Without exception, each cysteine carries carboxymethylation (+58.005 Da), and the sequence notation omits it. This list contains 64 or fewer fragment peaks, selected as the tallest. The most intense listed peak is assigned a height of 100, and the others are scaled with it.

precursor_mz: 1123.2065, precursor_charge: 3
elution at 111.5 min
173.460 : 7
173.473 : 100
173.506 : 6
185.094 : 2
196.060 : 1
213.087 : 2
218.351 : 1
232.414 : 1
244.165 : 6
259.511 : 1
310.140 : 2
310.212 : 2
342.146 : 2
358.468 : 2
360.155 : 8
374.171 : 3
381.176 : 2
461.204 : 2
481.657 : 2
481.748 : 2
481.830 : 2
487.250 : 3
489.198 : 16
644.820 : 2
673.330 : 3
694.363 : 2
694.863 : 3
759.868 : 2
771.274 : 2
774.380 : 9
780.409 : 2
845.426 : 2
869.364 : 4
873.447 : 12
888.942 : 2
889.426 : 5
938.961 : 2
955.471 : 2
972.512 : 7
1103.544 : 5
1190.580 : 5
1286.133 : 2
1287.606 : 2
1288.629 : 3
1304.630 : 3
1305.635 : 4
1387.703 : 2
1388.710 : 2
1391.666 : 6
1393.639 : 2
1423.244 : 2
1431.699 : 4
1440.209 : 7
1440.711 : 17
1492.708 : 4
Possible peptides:
  DPFEPPDAPDKPIVEEVTSNSMVVTWNEPK	99%
Molecular formula: C150H227N35O51S
Theoretical neutral mass: 3366.5966 Da
Share of listed intensity explained: 43%
Bonds covered: 14 of 29
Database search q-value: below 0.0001
Fragment assignments:
185.094,a_2
213.087,b_2
244.165,y_2
310.140,int(PPD)
310.212,int(PIV)
342.146,b_3-H2O
360.155,b_3
374.171,int(PFE)
381.176,int(PPDA)
461.204,a_4
487.250,y_4
489.198,b_4
673.330,y_5
774.380,y_6
869.364,b_8
873.447,y_7
972.512,y_8
1190.580,y_10
1287.606,y_11-NH3
1304.630,y_11
1391.666,y_12
1431.699,y_26-NH3(2+)
1440.209,y_26(2+)
1440.711,y_26(2+) M+1
1492.708,y_13

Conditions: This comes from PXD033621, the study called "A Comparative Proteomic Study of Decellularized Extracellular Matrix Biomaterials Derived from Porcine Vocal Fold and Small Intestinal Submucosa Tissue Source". The analysed material came from Sus scrofa. Sample conditions: material: vocal fold; treatment: decellularized. The protein sample was treated with trypsin for digestion. MS used: Orbitrap Fusion.